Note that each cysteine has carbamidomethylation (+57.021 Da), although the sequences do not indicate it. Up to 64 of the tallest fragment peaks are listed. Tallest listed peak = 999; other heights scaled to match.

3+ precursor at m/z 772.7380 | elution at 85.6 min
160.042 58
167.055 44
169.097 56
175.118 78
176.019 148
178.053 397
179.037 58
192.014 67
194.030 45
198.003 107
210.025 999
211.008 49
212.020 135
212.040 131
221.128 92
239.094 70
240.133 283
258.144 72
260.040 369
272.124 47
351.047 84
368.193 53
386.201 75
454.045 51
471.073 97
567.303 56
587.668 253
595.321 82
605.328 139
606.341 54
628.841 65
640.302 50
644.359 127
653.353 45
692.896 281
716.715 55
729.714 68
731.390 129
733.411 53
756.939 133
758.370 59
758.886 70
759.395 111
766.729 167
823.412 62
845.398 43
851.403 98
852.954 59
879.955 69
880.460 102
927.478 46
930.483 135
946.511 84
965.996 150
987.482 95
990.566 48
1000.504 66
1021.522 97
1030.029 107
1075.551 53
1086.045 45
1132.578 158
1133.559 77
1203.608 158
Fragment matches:
644.359  y6+
731.390  y7+
946.511  y9+
1075.551  y10+
1132.578  y11+
1203.608  y12+
758.886  y15++
823.412  y16++
879.955  y17++
930.483  y18++
965.996  y19++
1030.029  y20++
729.714  y21+++
258.144  b2+
386.201  b3+
1000.504  b9+
1021.522  y20-NH3++
240.133  b2-H2O+
368.193  b3-H2O+
653.353  b6-H2O+
766.729  parent-H2O+++
880.460  y17++ isotope
Proposed peptide: EKQATLEAEIAGESKSPAESIK
Chance of being right: 99%
Could also be: none close
Theoretical neutral mass: 2315.1856 Da
Precursor error: +2.8 ppm
Backbone bonds with an ion: 14 of 21
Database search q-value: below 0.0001
Protein: Valine--tRNA ligase, mitochondrial (VARS2, Q5ST30)
Taxon: Homo sapiens
Neutral mass: 2315.192 Da

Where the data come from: Species in the dataset: Homo sapiens and Mus musculus. Enzyme: trypsin. The instrument was Q Exactive.